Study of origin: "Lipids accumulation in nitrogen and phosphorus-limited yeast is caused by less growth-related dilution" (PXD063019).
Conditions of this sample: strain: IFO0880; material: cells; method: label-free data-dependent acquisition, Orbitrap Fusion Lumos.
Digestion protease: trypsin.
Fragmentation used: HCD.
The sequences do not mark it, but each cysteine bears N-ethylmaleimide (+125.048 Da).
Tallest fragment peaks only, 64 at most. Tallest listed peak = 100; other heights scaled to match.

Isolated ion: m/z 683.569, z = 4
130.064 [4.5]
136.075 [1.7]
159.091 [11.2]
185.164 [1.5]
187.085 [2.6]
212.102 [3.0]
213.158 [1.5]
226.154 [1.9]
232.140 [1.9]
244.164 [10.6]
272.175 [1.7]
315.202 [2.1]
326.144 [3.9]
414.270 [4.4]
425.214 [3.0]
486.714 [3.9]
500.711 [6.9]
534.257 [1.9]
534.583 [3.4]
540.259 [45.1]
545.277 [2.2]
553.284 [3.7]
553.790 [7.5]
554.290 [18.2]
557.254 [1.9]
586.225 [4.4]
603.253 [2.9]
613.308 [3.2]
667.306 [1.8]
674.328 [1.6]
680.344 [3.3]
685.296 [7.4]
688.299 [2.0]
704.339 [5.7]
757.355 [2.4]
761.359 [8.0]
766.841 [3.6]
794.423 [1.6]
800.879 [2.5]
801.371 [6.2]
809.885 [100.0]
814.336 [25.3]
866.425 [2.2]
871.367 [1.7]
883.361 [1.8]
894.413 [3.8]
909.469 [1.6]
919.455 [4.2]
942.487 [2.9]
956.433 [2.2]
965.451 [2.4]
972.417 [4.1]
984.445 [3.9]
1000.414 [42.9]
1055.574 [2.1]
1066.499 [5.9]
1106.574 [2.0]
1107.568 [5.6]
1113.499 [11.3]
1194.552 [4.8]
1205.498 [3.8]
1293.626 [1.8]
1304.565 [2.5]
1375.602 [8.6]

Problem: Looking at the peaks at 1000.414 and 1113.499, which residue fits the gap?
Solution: The residue matching the gap of 113.085 is leucine or isoleucine (L/I), residue mass 113.084.

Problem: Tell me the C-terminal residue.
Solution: K, lysine.

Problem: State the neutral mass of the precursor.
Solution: The value is 2730.247 Da, the product of (m/z − 1.00728) and 4.

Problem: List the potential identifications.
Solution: N(deam)ADHFVEWIPNNVQTAHCDVAPK
Estimated probability: 0.90

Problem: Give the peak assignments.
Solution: y14++ at 809.885 | y14+++ at 540.259 | b8 at 1000.414 | b7 at 814.336 | b9 at 1113.499 | immonium W at 159.091 | y2 at 244.164 | y13++ at 761.359 | b6 at 685.296 | b8++ at 500.711 | y14-NH3++ at 801.371 | y9 at 1066.499 | y12++ at 704.339 | y10 at 1194.552 | b5 at 586.225 | y4 at 414.270 | a8 at 972.417 | int. PNN at 326.144 | y7 at 894.413 | int. PNNV at 425.214 | int. PN at 212.102 | y14-H2O++ at 800.879 | y6 at 757.355 | y8 at 965.451 | y15++ at 866.425 | y3 at 315.202 | b9++ at 557.254 | y2-H2O at 226.154 | y11 at 1293.626

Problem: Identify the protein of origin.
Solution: Tubulin beta chain (RHTO0S_14e04038g, A0A061BKD4, Rhodotorula toruloides), residues 337 to 359 (other genes whose proteins hold it: 3).

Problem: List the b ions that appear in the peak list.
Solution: b5, b6, b7, b8 and b9.

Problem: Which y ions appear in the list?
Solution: y2, y3, y4, y6, y7, y8, y9, y10, y11, y12, y13, y14 and y15.